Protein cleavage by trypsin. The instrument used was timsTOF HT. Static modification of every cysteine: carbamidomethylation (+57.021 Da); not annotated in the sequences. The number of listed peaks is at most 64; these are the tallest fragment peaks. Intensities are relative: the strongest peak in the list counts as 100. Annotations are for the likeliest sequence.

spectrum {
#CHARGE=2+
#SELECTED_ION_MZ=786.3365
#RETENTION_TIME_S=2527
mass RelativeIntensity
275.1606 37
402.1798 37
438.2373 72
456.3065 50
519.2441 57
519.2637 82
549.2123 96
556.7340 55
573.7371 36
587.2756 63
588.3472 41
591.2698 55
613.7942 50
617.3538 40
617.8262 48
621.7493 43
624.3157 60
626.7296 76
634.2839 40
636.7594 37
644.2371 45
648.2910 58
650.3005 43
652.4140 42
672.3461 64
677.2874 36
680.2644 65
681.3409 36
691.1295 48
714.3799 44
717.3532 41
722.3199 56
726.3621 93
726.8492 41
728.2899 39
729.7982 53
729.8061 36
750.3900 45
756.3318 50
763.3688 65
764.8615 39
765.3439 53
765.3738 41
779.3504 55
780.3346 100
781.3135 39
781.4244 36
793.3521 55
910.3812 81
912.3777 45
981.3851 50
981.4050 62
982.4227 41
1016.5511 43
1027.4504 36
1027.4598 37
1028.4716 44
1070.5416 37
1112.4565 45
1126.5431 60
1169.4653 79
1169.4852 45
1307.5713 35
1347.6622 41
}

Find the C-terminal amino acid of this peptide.
Arginine, written R.

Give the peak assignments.
519.24 y4 | 556.73 y9++ | 591.27 b6 | 648.29 y5 | 729.80 y13++ | 765.34 a8 | 779.35 y6 | 793.35 b8 | 910.38 y7 | 981.41 y8 | 1112.46 y9 | 1169.47 y10

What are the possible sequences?
IGMTGMAMMETNER
Match probability: 99%

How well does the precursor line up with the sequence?
The error is -1.7 ppm, given a calculated m/z of 786.3379.